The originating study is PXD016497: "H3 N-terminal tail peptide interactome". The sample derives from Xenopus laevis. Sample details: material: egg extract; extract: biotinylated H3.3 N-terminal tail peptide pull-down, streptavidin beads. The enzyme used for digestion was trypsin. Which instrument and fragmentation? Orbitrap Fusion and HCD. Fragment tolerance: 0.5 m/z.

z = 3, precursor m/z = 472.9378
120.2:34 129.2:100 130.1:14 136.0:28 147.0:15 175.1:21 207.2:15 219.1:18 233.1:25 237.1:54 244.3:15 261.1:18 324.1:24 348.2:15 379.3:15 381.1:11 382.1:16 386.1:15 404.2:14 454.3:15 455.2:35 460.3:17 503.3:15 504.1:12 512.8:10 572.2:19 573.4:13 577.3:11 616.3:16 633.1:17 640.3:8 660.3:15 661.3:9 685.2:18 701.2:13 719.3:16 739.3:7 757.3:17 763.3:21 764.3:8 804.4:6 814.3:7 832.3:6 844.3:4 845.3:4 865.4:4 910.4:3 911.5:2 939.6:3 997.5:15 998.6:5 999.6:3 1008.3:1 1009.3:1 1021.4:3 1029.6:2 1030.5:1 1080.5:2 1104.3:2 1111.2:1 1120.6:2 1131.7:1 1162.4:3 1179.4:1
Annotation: 175.1 [y1] | 1120.6 [y9] | 844.3 [b8] | 379.3 [y6++ or b7++] | 460.3 [y3 or b4] | 660.3 [y5 or b6] | 757.3 [y6 or b7] | 136.0 [imm. Y]
Putative peptide: AKPYSLPSLVWR - 0.90
Modifications: none; Elemental formula: C68H105N17O16; Precursor error: -0.7 ppm; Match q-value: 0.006